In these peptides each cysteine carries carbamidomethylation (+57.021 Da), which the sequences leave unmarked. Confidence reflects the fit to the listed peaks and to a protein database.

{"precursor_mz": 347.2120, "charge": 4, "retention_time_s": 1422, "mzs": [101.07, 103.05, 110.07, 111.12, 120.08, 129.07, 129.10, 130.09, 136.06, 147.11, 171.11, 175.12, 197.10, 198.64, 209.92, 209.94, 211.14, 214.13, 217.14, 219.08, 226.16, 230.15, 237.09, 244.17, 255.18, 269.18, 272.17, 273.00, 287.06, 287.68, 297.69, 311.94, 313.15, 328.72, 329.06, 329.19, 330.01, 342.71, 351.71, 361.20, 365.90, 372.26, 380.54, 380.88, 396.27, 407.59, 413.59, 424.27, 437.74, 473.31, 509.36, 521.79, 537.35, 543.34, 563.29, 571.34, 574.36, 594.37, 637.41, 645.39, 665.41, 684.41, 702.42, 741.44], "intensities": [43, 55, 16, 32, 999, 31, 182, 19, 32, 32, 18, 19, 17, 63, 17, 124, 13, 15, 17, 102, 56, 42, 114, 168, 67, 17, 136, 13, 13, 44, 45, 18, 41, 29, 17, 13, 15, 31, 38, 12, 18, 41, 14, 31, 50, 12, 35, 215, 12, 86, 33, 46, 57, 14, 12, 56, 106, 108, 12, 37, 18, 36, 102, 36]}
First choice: FGRPLLGATTKPK (confidence 99%)
Calculated mass: 1384.8191 Da; Mass error: -0.1 ppm; Bond coverage: 10 of 12; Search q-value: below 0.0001; Neutral mass: 1384.819 Da
Fragment annotation:
m/z 147.11: y1
m/z 244.17: y2
m/z 372.26: y3
m/z 473.31: y4
m/z 574.36: y5
m/z 287.68: y5²⁺
m/z 645.39: y6
m/z 702.42: y7
m/z 351.71: y7²⁺
m/z 413.59: y12³⁺
m/z 361.20: b3
m/z 571.34: b5
m/z 741.44: b7
m/z 129.10: y1-H2O
m/z 130.09: y1-NH3
m/z 226.16: y2-H2O
m/z 684.41: y7-H2O
m/z 543.34: a5
m/z 101.07: internal-GA-CO
m/z 129.07: internal-GA
m/z 171.11: internal-LG
m/z 211.14: internal-PL
m/z 214.13: internal-GR
m/z 230.15: internal-TK
m/z 424.27: internal-GRPL
m/z 120.08: immonium F

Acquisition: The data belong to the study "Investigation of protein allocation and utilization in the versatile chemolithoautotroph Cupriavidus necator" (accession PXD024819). The origin of the sample is Cupriavidus necator H16. Recorded for this sample: strain: H16 (DSM 428); genome: GCA_000009285.2; material: whole cells; setting: chemostat steady state; medium: minimal medium, ammonium limitation (fructose carbon source); dilution rate: 0.25 per hour. The digestion used trypsin. Mass spectrometer Q Exactive HF, fragmentation HCD.